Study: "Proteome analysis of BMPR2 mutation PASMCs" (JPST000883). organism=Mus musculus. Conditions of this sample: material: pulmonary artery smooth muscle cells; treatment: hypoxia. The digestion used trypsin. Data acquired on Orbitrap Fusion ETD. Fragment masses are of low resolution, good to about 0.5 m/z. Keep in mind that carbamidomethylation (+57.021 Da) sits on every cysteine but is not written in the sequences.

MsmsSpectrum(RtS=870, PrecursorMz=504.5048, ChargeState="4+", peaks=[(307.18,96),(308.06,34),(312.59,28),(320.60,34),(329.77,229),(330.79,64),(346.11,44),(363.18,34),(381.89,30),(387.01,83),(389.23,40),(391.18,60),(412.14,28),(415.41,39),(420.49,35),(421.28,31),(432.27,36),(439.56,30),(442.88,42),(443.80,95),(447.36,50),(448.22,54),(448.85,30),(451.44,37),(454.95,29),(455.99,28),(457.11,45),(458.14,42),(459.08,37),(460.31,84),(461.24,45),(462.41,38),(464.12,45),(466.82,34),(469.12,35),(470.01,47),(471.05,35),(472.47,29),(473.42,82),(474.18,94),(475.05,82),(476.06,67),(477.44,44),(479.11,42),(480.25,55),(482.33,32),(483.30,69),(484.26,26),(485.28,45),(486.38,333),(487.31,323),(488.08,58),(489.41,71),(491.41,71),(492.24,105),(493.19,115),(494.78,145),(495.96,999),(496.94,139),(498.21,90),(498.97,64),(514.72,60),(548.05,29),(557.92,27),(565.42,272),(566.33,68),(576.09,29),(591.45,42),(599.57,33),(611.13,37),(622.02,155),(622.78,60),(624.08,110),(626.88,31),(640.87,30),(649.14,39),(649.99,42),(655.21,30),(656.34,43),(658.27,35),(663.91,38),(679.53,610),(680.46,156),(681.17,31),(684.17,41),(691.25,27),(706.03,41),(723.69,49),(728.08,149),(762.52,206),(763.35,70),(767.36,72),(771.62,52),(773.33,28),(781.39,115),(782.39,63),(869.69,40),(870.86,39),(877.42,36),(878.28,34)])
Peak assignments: {"329.77": "b6++", "346.11": "b3", "443.80": "b8++ or y8++", "474.18": "b4", "565.42": "b10++ or y10++", "622.02": "y11++", "658.27": "b6", "679.53": "y12++", "762.52": "y14-H2O++", "773.33": "b7"}
Best hit: KGCQPSDIENPRGSQTIK
Conf.: 0.99
Modified residues: only the fixed ones | Molecular formula: C82H139N27O30S | Calculated mass: 2013.9902 Da | Precursor mass error: -0.0 ppm | Matched intensity: 22% | Species: Mus musculus | Observed mass: 2013.990 Da